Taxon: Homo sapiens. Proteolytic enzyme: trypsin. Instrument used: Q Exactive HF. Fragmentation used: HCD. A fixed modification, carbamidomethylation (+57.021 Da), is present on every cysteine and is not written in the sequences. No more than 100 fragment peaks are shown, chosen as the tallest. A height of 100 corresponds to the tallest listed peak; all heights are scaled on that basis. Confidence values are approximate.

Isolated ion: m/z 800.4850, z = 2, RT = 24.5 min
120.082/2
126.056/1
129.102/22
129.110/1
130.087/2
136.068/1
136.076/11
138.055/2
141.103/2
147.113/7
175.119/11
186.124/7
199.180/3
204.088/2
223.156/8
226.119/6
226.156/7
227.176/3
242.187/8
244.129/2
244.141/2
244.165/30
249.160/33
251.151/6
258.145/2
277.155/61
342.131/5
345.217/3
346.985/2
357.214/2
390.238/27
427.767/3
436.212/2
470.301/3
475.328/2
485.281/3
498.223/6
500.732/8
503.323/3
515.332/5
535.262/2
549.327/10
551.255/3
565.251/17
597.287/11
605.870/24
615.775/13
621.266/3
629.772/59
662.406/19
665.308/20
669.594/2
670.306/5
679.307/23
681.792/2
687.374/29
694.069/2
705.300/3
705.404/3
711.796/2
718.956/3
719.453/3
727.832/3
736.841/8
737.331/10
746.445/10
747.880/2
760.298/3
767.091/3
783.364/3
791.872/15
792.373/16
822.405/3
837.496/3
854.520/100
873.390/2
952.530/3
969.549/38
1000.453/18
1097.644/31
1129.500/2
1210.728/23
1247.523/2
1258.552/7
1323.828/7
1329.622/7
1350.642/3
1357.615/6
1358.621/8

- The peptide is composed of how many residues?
  The peptide has 13 residues.

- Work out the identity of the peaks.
  175.119: y1 +R; 515.332: y4 +QVI; 854.520: y7 +PNK; 427.767: y7²⁺; 969.549: y8 +D; 485.281: y8²⁺; 1097.644: y9 +K; 549.327: y9²⁺; 1210.728: y10 +L; 605.870: y10²⁺; 1323.828: y11 +I; 662.406: y11²⁺; 718.956: y12²⁺ +L; 277.155: b2 +YL; 390.238: b3 +I; 503.323: b4 +L; 746.445: b6 +KD; 837.496: y7-NH3; 952.530: y8-NH3; 249.160: a2; 475.328: a4; 199.180: int LI-CO; 227.176: int LI; 242.187: int LK; 244.129: int KD; 357.214: int LKD; 470.301: int ILKD; 136.076: imm(Y); 719.453: y12²⁺+i

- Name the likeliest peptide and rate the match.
  * YLILKDPNKQVIR - 99%